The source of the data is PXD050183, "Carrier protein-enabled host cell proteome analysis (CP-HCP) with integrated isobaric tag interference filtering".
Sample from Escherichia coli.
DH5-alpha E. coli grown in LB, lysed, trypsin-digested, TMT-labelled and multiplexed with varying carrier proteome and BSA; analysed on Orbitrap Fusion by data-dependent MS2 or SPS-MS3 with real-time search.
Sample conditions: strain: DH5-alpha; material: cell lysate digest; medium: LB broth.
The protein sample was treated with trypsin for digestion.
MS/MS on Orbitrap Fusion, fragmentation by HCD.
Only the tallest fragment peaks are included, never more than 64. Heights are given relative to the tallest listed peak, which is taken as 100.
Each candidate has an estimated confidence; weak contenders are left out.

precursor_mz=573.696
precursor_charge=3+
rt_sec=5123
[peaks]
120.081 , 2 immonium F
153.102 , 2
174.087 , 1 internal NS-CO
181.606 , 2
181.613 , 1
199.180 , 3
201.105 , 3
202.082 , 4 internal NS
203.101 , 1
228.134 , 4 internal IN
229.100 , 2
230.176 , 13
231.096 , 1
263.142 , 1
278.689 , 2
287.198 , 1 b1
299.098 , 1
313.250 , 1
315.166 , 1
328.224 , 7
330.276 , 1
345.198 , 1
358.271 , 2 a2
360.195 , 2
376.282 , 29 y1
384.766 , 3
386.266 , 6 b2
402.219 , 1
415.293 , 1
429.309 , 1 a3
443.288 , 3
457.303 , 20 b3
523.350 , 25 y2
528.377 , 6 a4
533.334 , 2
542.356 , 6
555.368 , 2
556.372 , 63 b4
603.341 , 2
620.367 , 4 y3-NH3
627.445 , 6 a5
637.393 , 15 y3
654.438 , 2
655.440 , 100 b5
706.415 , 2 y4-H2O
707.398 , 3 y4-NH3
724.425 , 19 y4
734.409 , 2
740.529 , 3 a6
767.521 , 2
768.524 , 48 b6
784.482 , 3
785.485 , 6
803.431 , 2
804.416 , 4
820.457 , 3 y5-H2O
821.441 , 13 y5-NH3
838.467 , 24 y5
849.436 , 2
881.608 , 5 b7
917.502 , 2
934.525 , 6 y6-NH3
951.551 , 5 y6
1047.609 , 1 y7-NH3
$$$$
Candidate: [TMT6plex]-GVAVVIINSNFK[TMT6plex]
Confidence: confident, 99%
Next best: none
Modified residues: a TMT 6/10/11-plex tag on the N-terminus and a TMT 6/10/11-plex tag on K12
Elemental formula: C74[13C]8H137N17[15N]2O20
Theoretical neutral mass: 1718.0496 Da
Intensity explained: 82%
Source protein: Galactokinase (galK, P0A6T4)
Location: 204-215
Order taken from the database: none